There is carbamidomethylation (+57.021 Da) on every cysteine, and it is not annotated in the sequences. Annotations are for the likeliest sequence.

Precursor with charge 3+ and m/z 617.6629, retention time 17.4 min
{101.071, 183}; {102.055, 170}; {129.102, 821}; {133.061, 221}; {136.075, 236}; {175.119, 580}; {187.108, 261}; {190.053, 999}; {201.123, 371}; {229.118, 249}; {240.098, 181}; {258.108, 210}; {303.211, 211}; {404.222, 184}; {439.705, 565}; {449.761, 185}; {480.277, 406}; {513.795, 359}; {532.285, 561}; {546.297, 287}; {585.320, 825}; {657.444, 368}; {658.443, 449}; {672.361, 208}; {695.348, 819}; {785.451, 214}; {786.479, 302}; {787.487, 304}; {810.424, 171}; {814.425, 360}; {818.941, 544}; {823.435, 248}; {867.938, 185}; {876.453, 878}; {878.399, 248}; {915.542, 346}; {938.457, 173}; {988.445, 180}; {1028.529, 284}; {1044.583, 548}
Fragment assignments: y1 175.119, y3 404.222, y4 532.285, y5 695.348, y6 823.435, y7 938.457, y13++ 818.941, y13+++ 546.297, y14++ 876.453, b6 672.361, b7 785.451, b9 1028.529, y13-NH3++ 810.424, y14-NH3++ 867.938, a2 187.108, immonium Q 101.071, immonium Y 136.075
Suggested sequence: VDTSRLIQDKYQQTR - 0.99
Elemental formula: C78H131N25O27
Precursor error: +1.2 ppm
Share of listed intensity explained: 40%
Bond coverage: 10 of 14
Protein: Tektin-3 (TEKT3, Q9BXF9)
Organism: Homo sapiens
Measured neutral mass: 1849.967 Da

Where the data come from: Taxonomy: Homo sapiens. The sample: material: ejaculated spermatozoa. The proteins underwent trypsin digestion. Fragmentation mode: HCD.